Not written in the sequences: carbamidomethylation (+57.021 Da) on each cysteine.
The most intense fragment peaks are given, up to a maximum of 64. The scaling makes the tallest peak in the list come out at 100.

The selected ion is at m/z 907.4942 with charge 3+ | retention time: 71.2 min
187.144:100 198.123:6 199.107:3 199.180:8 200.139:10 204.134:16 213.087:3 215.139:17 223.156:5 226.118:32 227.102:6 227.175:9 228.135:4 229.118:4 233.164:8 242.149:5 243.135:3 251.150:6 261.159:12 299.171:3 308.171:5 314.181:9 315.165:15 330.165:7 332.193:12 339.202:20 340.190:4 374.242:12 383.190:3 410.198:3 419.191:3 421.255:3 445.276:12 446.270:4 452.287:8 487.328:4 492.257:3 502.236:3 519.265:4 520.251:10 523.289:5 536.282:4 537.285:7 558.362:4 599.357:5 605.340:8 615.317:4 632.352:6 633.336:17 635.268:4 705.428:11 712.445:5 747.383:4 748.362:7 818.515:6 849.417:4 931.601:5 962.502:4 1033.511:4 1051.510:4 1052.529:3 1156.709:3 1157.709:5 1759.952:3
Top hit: TIDPN[+0.9840]GLHLPSFSPSPQLIFIIQGK
Match probability: 0.98
Molecular formula: C127H198N30O36
Error: +0.8 ppm
Share of listed intensity explained: 79%
Bonds covered: 12 of 24
Order taken from the database: T1-I2, P4-H8, P10-S15, P16-Q17, G24-K25
Peaks accounted for:
y2 204.134
y3 332.193
y4 445.276
y5 558.362
y6 705.428
y7 818.515
y8 931.601
y10 1156.709
b2 215.139
b3 330.165
b8 849.417
b9 962.502
y3-H2O 314.181
y3-NH3 315.165
a2 187.144
int. PQ-CO 198.123
int. LI-CO 199.180
int. DP 213.087
int. LH-CO 223.156
int. PQ 226.118
int. LI 227.175
int. ID 229.118
int. IF-CO 233.164
int. QL 242.149
int. LH 251.150
int. IF 261.159
int. IQG 299.171
int. GLH 308.171
int. PQL 339.202
int. LIF 374.242
int. PN[+0.9840]GL 383.190
int. PSFS 419.191
int. GLHL 421.255
int. PQLI 452.287
int. LIFI 487.328
int. PN[+0.9840]GLH 520.251
int. PSPQL 523.289
int. PQLIF 599.357
int. PN[+0.9840]GLHL 633.336
int. PQLIFI 712.445

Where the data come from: The digestion used trypsin. How were the ions fragmented? By HCD.